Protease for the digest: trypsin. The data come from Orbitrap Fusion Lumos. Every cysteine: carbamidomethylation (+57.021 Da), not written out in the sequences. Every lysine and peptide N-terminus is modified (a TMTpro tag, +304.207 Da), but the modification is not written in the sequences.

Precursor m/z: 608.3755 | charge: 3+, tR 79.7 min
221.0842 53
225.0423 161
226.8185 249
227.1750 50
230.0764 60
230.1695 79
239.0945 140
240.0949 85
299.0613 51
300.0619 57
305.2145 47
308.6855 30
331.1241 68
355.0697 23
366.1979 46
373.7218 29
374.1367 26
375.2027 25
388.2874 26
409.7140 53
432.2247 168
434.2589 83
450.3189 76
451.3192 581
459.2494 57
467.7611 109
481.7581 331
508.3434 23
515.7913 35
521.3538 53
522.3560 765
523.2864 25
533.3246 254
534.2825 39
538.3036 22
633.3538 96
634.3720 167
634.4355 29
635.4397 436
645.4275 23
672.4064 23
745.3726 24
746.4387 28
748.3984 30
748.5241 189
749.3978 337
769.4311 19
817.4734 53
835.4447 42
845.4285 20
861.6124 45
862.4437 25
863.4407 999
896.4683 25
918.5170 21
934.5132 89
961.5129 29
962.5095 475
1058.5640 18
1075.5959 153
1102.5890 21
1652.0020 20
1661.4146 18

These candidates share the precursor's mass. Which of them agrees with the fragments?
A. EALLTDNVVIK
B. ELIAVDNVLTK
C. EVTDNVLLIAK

C, peptide EVTDNVLLIAK. b and y ions matched: 2 for A, 2 for B and 12 for C.

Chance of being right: 99%
Ions assigned: int LL = 227.1750, int DN = 230.0764, whole tag = 305.2145, int TDN = 331.1241, b1 = 434.2589, y1 = 451.3192, y2 = 522.3560, b2 = 533.3246, b3 = 634.3720, y3 = 635.4397, y4 = 748.5241, b4 = 749.3978, a5 = 835.4447, b5-18 = 845.4285, y5 = 861.6124, b5 = 863.4407, a6 = 934.5132, b6 = 962.5095, b7-17 = 1058.5640, b7 = 1075.5959